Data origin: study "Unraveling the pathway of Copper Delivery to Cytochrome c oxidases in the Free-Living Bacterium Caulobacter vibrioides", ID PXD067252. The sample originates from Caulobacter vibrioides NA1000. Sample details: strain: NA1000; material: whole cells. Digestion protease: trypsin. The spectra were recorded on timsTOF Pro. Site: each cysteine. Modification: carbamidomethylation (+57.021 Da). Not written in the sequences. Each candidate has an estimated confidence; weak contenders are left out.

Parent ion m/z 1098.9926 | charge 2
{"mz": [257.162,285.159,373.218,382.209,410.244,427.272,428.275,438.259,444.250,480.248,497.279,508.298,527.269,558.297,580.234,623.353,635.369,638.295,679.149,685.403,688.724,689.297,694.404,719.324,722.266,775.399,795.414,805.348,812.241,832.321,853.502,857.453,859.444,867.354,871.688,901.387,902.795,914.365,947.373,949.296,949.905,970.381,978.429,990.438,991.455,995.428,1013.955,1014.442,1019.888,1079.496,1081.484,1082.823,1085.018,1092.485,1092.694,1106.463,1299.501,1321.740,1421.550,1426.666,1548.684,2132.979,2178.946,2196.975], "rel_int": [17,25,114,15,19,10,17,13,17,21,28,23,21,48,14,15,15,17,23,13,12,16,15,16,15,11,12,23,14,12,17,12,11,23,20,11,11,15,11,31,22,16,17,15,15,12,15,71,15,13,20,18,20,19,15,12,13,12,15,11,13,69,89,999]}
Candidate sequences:
1. AVGGGIASVM[+15.9949]M[+15.9949]NSGQSCNAPTR (90%)
Calculated mass: 2195.9722 Da; Mass error: -0.7 ppm; Intensity explained: 56%; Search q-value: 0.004; Protein match: Aldehyde dehydrogenase family protein (CA606_13260, A0A290MMB3); Protein positions: 263-284; Residues whose order the peaks leave open: A1-V2, G5-M10, M11-S13, G14-Q15, S16-C17, P20-R22
Fragment ions:
* 2196.975 = precursor
* 373.218 = y3
* 558.297 = y5
* 285.159 = b4
* 508.298 = b7-H2O
* 805.348 = y7
* 257.162 = a4
* 444.250 = y4
* 990.438 = y9
* 1013.955 = y20²⁺
* 859.444 = b10